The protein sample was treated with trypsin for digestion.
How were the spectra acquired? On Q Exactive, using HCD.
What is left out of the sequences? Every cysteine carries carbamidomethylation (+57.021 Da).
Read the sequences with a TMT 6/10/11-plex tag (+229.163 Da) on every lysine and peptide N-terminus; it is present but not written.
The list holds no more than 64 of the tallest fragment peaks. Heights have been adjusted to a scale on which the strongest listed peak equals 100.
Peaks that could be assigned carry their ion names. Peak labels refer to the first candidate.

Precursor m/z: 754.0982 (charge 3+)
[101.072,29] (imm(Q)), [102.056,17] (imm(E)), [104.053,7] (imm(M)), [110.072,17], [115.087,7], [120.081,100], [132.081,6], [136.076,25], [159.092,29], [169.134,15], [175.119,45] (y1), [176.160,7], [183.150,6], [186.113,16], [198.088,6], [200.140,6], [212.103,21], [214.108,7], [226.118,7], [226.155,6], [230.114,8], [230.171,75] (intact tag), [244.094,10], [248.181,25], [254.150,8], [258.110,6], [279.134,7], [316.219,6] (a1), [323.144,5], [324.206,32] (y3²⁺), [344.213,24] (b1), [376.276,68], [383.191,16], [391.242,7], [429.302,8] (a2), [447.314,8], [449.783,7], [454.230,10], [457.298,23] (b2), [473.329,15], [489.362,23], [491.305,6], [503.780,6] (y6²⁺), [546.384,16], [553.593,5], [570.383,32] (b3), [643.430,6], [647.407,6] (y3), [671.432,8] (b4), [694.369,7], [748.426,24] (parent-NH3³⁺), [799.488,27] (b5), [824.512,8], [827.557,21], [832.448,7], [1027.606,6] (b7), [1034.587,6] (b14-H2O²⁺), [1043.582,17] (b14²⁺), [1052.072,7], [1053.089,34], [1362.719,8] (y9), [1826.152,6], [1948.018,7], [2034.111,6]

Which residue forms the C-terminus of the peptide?
R, arginine.

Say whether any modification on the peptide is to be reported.
No modifications to list.

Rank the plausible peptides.
NILTQVEQVLMDKDR
How sure: firm, 99%

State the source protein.
Apoptosis antagonizing transcription factor (AATF, I3KZE4), residues 339 to 353.

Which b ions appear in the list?
b1, b2, b3, b4, b5, b7 and b14.

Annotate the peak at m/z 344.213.
The ion observed at m/z 344.213 is b1. It represents the first residue (N), charge 1+.